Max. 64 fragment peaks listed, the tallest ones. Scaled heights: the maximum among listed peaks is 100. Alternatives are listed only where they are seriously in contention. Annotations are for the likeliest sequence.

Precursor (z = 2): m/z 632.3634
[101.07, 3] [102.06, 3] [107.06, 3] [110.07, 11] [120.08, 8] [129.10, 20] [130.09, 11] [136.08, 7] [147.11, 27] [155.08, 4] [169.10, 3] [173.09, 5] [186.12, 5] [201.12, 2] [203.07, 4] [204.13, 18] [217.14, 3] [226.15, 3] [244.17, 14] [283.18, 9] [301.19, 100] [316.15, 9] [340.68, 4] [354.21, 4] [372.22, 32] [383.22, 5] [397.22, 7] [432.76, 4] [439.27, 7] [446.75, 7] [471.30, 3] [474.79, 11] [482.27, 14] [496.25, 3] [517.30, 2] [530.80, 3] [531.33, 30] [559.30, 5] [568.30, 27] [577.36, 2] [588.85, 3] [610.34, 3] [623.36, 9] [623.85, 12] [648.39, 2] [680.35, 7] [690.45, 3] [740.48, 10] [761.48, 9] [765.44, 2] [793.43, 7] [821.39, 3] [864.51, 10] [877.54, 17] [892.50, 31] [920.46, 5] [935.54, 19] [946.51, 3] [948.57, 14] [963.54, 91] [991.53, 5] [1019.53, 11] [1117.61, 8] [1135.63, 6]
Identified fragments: y1 (147.11); y2 (204.13); y3 (301.19); y4 (372.22); y5 (471.30); y7 (740.48); y8 (877.54); y8(2+) (439.27); y9 (948.57); y9(2+) (474.79); y10(2+) (531.33); y11(2+) (588.85); b2 (203.07); b3 (316.15); b6 (680.35); b6(2+) (340.68); b7 (793.43); b7(2+) (397.22); b8 (892.50); b8(2+) (446.75); b9 (963.54); b9(2+) (482.27); b10(2+) (530.80); b11 (1117.61); y1-18 (129.10); y1-17 (130.09); y2-18 (186.12); y3-18 (283.18); y4-18 (354.21); b9-17 (946.51); a7 (765.44); a9 (935.54); p-18(2+) (623.36); p-17(2+) (623.85); int(PG) (155.08); int(AP) (169.10); imm(H) (110.07)
Top candidate: SDIAHRIVAPGK (confidence 0.99)
Molecular formula: C55H94N18O16 | Theoretical neutral mass: 1262.7095 Da | Error: +2.2 ppm | Explained intensity: 79% | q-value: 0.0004 | Neutral mass: 1262.712 Da | Peptide ends: one end was not made by the enzyme | Stretches of unproven order: none

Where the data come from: Species: Mus musculus. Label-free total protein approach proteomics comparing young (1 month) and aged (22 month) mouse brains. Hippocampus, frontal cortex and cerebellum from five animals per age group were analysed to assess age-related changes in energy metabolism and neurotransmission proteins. Recorded for this sample: strain: C57BL/10J; extract: SDS lysate, MED FASP LysC and trypsin digest. Peptides were produced with trypsin as the protease. Which instrument and fragmentation? Q Exactive HF and HCD.